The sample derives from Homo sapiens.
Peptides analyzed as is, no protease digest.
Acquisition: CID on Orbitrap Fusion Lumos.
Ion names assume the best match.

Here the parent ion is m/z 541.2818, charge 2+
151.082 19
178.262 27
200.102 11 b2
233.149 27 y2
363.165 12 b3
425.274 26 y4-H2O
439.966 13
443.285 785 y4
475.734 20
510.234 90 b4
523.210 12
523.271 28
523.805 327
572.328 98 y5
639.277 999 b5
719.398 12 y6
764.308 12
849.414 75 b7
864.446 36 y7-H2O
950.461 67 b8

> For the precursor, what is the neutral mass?
It is 1080.549 Da, since (m/z − 1.00728) × 2 gives that value.

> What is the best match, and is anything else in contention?
AQYFEPLTL - almost certain